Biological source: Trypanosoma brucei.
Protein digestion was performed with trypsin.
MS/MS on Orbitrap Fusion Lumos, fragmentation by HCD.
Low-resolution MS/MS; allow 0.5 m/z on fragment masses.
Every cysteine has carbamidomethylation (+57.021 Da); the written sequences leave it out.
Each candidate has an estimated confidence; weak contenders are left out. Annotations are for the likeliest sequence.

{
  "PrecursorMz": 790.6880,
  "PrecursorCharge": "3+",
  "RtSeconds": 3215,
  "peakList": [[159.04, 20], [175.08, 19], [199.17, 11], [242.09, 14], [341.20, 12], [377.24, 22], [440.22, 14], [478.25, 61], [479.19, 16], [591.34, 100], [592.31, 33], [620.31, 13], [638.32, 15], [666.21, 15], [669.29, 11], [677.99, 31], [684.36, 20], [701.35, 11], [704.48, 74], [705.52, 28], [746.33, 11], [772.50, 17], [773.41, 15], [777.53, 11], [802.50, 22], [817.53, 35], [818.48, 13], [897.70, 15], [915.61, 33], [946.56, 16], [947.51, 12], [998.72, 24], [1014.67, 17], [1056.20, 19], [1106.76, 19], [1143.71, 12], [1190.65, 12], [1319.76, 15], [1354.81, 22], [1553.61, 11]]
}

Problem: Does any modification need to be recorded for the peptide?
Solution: No, none to report.

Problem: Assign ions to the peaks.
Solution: 175.08 is y1 +R; 377.24 is y3 +AM; 478.25 is y4 +T; 591.34 is y5 +L; 704.48 is y6 +L; 817.53 is y7 +L; 946.56 is y8 +E; 1190.65 is y10 +DE; 1319.76 is y11 +E; 897.70 is y15++; 998.72 is y17++ +SD; 666.21 is y17+++; 1056.20 is y18++ +D; 1106.76 is y19++ +T; 159.04 is b2 +GT; 1553.61 is b14; 777.53 is b14++; 242.09 is b3-H2O; 479.19 is y4 isotope; 592.31 is y5 isotope; 705.52 is y6 isotope; 818.48 is y7 isotope; 947.51 is y8 isotope

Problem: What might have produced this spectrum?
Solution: GTTDSDCADKEDEELLLTAMR [99%]

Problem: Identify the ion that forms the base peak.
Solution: Peak at m/z 591.34, assigned y5: the last 5 residues (LTAMR), charge 1+.

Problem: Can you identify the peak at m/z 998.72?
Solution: Ion: y17++. m/z: 998.72. Corresponds to the last 17 residues (SDCADKEDEELLLTAMR), charge 2+.